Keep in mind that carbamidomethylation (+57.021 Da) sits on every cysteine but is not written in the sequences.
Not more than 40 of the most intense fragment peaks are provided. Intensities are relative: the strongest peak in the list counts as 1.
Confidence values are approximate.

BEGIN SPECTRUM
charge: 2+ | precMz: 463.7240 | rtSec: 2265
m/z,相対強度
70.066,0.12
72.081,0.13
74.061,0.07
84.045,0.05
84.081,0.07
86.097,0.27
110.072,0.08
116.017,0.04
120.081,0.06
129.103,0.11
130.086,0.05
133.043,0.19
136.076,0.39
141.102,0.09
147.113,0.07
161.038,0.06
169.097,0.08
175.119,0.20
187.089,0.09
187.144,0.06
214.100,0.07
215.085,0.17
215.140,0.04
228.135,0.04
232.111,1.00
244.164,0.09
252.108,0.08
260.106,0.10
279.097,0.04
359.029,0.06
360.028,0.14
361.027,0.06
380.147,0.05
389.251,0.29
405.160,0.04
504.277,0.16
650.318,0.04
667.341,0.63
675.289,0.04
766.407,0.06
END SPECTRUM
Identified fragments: 175.119 [y1 +R], 389.251 [y3 +TI], 504.277 [y4 +D], 667.341 [y5 +Y], 766.407 [y6 +V], 260.106 [b2 +CV], 650.318 [y5-NH3], 405.160 [b3-H2O], 133.043 [a1], 232.111 [a2], 187.144 [internal TI-CO], 215.140 [internal TI], 279.097 [internal YD], 380.147 [internal YDT], 72.081 [V immonium], 74.061 [T immonium], 86.097 [L/I immonium], 136.076 [Y immonium]
Interpretation: CVYDTIR (0.99)
Modifications: only the fixed ones; Formula: C39H63N11O13S; Monoisotopic mass: 925.4328 Da; Intensity explained: 69%; From protein: Metalloendopeptidase (DPMN_149958, A0A9D4FCS7); Position in protein: 1157-1163; Precursor neutral mass: 925.433 Da

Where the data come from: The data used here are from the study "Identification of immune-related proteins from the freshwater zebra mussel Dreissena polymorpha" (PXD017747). Derived from Dreissena polymorpha. Proteolysis: trypsin. Instrument: Q Exactive HF.